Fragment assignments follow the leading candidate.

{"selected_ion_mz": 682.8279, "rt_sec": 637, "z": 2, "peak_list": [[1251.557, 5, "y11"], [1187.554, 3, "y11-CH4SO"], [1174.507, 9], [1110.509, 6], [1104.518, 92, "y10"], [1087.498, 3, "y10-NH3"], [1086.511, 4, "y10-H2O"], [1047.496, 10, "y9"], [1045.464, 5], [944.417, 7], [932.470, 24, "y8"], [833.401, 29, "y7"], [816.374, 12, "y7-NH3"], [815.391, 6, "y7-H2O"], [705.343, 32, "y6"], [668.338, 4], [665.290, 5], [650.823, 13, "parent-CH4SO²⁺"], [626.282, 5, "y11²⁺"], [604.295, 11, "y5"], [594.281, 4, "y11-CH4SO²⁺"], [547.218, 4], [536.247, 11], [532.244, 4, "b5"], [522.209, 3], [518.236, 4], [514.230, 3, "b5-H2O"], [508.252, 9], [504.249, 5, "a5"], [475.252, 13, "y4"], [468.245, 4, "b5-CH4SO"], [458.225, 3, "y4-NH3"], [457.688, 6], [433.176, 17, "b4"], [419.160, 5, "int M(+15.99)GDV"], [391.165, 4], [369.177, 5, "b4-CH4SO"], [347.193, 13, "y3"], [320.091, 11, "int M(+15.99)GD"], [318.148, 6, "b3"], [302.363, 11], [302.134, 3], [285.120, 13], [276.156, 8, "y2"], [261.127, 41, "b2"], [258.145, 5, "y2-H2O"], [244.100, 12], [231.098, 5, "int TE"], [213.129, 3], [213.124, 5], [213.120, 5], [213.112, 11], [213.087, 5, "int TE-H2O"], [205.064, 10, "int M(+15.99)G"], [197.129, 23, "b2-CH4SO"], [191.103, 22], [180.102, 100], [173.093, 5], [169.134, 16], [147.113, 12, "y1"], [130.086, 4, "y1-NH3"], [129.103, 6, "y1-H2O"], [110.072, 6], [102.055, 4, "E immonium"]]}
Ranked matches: {"LM(+15.99)GDVQTEQAEK": "90%"}
Calculated monoisotopic mass: 1363.6289 Da | Precursor error: +9.0 ppm | Explained intensity: 62% | Cleavages seen: 11 of 11 | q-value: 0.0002 | Neutral mass: 1363.641 Da | Termini: one end was not made by the enzyme | Order not fixed by the main ion series: none

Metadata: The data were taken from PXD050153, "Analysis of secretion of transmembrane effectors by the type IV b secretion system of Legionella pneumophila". Biological source: Legionella pneumophila. Proteins were digested with trypsin. Instrument and fragmentation method: Q Exactive, HCD.